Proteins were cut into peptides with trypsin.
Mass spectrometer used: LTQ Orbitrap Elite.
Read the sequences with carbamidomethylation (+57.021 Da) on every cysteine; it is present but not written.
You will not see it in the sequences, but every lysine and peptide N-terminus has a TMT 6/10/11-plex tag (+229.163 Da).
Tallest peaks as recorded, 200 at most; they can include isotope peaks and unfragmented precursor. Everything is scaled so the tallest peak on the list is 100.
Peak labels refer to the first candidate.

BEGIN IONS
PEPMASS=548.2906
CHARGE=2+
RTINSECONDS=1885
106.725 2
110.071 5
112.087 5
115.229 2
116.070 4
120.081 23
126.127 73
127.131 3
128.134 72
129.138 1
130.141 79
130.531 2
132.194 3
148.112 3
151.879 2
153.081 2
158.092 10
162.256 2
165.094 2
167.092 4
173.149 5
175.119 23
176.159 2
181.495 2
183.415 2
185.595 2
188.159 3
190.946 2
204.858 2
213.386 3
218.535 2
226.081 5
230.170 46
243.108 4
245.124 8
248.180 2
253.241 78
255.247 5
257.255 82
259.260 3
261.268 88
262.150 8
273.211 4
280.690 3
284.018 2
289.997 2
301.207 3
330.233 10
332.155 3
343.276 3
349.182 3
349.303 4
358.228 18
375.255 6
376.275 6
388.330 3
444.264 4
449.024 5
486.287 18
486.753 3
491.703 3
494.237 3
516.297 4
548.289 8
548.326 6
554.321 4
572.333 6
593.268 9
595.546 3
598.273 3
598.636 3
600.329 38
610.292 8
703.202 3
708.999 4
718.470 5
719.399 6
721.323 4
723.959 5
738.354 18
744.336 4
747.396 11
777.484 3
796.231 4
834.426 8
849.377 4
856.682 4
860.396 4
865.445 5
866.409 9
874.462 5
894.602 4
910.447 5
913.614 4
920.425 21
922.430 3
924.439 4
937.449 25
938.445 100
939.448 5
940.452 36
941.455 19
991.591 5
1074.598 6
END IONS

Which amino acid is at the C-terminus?
R, that is, arginine.

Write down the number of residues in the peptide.
The peptide has 7 residues.

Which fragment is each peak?
y(1)	175.119
y(2)	262.150
y(3)	349.182
y(5)	610.292
y(6)	738.354
b(1)	358.228
b(2)	486.287
b(3)	600.329
b(4)	747.396
b(5)	834.426
y(1)-NH3	158.092
y(2)-NH3	245.124
y(3)-NH3	332.155
y(5)-NH3	593.268
y(6)-NH3	721.323
a(1)	330.233
a(3)	572.333
a(4)	719.399
precursor(2+)	548.289
Imm-R-NH3	112.087
Imm-F	120.081
whole tag	230.170
reporter ion	126.127
reporter ion	127.131
reporter ion	128.134
reporter ion	129.138
reporter ion	130.141

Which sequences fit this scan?
QQNFSSR
Estimated confidence: 0.99
Runners-up: none

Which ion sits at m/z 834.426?
You are looking at b(5) at m/z 834.426, which corresponds to the first 5 residues (QQNFS), charge 1+.

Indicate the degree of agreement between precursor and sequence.
The error is -0.5 ppm relative to the theoretical m/z of 548.2909.

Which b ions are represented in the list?
b1, b2, b3, b4 and b5.